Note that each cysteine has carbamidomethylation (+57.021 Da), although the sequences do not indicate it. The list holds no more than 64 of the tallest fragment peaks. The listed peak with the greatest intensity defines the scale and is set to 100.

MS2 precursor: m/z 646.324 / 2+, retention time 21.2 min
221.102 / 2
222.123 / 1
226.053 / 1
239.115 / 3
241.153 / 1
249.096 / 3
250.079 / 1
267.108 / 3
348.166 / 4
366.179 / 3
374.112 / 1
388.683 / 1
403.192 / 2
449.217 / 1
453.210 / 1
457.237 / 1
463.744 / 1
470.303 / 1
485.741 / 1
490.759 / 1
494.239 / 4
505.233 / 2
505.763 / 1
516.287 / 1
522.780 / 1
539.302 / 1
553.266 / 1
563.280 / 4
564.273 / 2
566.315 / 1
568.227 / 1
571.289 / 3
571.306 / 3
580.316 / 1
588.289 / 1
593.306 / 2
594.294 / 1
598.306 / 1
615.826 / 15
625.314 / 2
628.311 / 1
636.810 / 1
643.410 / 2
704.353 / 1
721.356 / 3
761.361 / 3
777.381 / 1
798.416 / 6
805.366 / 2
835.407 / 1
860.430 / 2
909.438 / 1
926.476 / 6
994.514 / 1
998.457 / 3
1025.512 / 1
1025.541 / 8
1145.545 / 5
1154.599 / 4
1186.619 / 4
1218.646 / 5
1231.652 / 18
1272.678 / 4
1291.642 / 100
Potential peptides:
#1 HEVQVQGGYFK, 0.99
Chemical formula: C59H86N16O17 | Intensity explained: 64% | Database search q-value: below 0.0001 | Species: Caulobacter vibrioides | Precursor neutral mass: 1290.633 Da
Assigned peaks: 457.24 = y3 +YFK, 571.29 = y5 +GG, 798.42 = y7 +VQ, 926.48 = y8 +Q, 463.74 = y8 2+, 1025.54 = y9 +V, 1154.60 = y10 +E, 267.11 = b2 +HE, 366.18 = b3 +V, 494.24 = b4 +Q, 593.31 = b5 +V, 721.36 = b6 +Q, 835.41 = b8 +GG, 998.46 = b9 +Y, 1145.55 = b10 +F, 909.44 = y8-NH3, 249.10 = b2-H2O, 348.17 = b3-H2O, 761.36 = b7-NH3, 564.27 = b10-H2O 2+, 239.12 = a2, 1291.64 = precursor

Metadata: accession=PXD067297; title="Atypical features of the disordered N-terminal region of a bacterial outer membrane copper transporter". The sample under study is from Caulobacter vibrioides NA1000. Sample conditions: strain: NA1000; medium: PYE. The protease here was trypsin. The data come from timsTOF Pro.